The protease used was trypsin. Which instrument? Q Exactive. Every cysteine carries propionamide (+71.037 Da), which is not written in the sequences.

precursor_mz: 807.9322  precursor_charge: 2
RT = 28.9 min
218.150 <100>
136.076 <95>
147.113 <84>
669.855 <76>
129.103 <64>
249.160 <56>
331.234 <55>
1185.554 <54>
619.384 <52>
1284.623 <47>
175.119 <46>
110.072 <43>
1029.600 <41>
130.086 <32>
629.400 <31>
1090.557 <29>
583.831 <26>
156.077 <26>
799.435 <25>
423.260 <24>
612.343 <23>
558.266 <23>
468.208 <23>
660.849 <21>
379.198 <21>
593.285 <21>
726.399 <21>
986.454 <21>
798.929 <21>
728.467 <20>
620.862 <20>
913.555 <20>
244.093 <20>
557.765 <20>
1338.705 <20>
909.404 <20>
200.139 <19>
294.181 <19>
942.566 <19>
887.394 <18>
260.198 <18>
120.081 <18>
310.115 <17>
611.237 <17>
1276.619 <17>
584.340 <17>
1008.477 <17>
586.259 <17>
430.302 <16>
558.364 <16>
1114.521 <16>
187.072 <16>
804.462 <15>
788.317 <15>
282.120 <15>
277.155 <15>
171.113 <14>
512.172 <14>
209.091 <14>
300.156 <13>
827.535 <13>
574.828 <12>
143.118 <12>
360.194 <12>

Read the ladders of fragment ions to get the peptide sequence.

With a charge of 2+, the precursor at m/z 807.9322 amounts to 1613.850 Da as a neutral molecule.

y series (read from the C-terminus; start 19.018, water plus a proton):
y1 147.113: +128.095 = K
y2 218.150: +71.037 = A
y3 331.234: +113.084 = L/I
y4 430.302: +99.068 = V
y? 558.364: +128.062 = a gap that could be Q, or A + G
y? 629.400: +71.036 = A
y? 728.467: +99.067 = V
y? 827.535: +99.068 = V
y? 942.566: +115.031 = D
y? 1029.600: +87.034 = S
y? 1338.705: +309.105 = an unread stretch
Difference between MH+ and the last y ion: 276.15 = a gap that could be L/I + Y

Reading the b ions from the N-terminus, with a proton (1.007) as the start:
b2 277.155: +276.148 = a gap that could be L/I + Y
b? 586.259: +309.104 = an unread stretch
b? 788.317: +202.058 = a gap that could be A + M, or D + S
b? 887.394: +99.077 = V
b? 986.454: +99.060 = V
b? 1114.521: +128.067 = a gap that could be Q, or A + G
b? 1185.554: +71.033 = A
b? 1284.623: +99.069 = V
Last b -> MH+ - H2O (whole peptide): 312.22 = an unread stretch

The complement of y 558.364 lies 57.02 from b 1114.521: G

Partial sequence: (276.148 Da)(309.104 Da)SDVVAGAVLAK. L = Leu or Ile.

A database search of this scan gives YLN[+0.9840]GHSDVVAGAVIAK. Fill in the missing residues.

276.148 = YL (calculated 276.147)
309.104 = N[+0.9840]GH (calculated 309.107)
Its calculated mass is 1613.841 Da, and the precursor gives 1613.850.

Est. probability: 99%
Peak identities: 110.072 imm. H, 129.103 y1-H2O, 130.086 y1-NH3, 136.076 imm. Y, 143.118 internal VA-CO, 147.113 y1, 171.113 internal VA, 200.139 y2-H2O, 218.150 y2, 249.160 a2, 277.155 b2, 282.120 internal GHS, 310.115 internal N[+0.9840]GH, 331.234 y3, 430.302 y4, 557.765 b11++, 558.266 a5, 558.364 y6, 574.828 y12-H2O++, 583.831 y12++, 586.259 b5, 593.285 b12++, 612.343 y13++, 629.400 y7, 660.849 y14-H2O++, 669.855 y14++, 726.399 y15++, 728.467 y8, 788.317 b7, 798.929 precursor-H2O++, 799.435 precursor-H2O++ isotope, 827.535 y9, 887.394 b8, 942.566 y10, 986.454 b9, 1029.600 y11, 1114.521 b11, 1185.554 b12, 1284.623 b13, 1338.705 y14